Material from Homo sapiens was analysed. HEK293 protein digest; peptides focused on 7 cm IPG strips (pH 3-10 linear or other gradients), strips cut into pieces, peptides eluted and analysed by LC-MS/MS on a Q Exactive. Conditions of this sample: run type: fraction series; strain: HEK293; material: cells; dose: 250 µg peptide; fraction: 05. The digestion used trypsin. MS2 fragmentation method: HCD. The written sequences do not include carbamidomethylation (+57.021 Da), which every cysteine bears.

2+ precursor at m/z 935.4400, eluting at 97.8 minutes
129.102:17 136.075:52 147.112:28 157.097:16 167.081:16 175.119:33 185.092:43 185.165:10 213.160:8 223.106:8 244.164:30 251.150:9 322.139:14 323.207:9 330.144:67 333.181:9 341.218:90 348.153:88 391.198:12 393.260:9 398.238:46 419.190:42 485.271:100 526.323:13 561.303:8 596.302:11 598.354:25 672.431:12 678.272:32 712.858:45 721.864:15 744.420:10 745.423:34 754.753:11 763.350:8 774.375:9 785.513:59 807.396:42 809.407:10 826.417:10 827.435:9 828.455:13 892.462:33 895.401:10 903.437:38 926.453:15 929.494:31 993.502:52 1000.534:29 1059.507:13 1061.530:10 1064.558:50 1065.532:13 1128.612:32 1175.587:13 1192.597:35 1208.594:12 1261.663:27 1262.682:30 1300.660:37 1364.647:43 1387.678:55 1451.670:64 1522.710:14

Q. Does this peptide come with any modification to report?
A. Yes, this peptide has oxidation on M11.

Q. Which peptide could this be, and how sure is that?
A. PSYASGDQATM[+15.9949]FISGPPK (prob. 90%)

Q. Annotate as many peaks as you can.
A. 147.112 y1+ | 244.164 y2+ | 341.218 y3+ | 398.238 y4+ | 485.271 y5+ | 598.354 y6+ | 745.423 y7+ | 892.462 y8+ | 993.502 y9+ | 1192.597 y11+ | 1364.647 y13+ | 1451.670 y14+ | 1522.710 y15+ | 185.092 b2+ | 348.153 b3+ | 419.190 b4+ | 678.272 b7+ | 129.102 y1-H2O+ | 323.207 y3-H2O+ | 828.455 y8-CH4SO+ | 1175.587 y11-NH3+ | 1387.678 y14-CH4SO+ | 167.081 b2-H2O+ | 330.144 b3-H2O+ | 157.097 a2+ | 391.198 a4+ | 903.437 parent-CH4SO++ | 322.139 internal SYA | 136.075 Y immonium

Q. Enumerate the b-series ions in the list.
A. b2, b3, b4 and b7.

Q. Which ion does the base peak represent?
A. The peak at m/z 485.271 comes from y5+, that is, the last 5 residues (SGPPK), charge 1+.